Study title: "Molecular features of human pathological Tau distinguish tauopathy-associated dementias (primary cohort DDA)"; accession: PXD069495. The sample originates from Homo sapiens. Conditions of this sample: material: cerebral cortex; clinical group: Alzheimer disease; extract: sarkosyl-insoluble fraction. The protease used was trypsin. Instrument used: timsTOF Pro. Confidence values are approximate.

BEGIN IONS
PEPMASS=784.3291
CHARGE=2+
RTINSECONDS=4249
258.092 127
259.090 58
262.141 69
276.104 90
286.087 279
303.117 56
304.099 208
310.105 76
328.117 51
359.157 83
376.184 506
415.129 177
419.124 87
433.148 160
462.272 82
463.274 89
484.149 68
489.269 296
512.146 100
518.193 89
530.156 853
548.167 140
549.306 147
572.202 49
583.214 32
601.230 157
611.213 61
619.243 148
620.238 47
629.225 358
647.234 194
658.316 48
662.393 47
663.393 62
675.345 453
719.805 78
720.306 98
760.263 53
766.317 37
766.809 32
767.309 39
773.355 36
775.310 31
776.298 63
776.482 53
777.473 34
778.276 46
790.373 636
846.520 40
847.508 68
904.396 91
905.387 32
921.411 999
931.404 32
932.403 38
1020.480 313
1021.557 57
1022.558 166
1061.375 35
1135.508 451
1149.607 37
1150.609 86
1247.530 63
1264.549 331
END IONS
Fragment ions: 262.14: y2 | 276.10: a2 | 286.09: b2-H2O | 304.10: b2 | 359.16: y3-NH3 | 376.18: y3 | 415.13: b3-H2O | 419.12: int C(+71.04)ED | 489.27: y4 | 518.19: int C(+71.04)EDV | 530.16: b4-H2O | 548.17: b4 | 619.24: a5 | 629.23: b5-H2O | 647.23: b5 | 658.32: y5-NH3 | 675.35: y5 | 719.81: y11^2 | 720.31: y11^2 iso1 | 760.26: b6-H2O | 773.36: y6-NH3 | 775.31: p-H2O^2 | 778.28: b6 | 790.37: y6 | 904.40: y7-NH3 | 921.41: y7 | 1020.48: y8 | 1061.38: b8-H2O | 1135.51: y9 | 1247.53: y10-NH3 | 1264.55: y10
ID: EC(+71.04)EDVMDWINDK
Match probability: 0.99
Mods: propionamide on C2
Molecular formula: C65H98N16O25S2
Calculated monoisotopic mass: 1566.6330 Da
Observed mass: 1566.644 Da
Order not shown by the fragments: D11-K12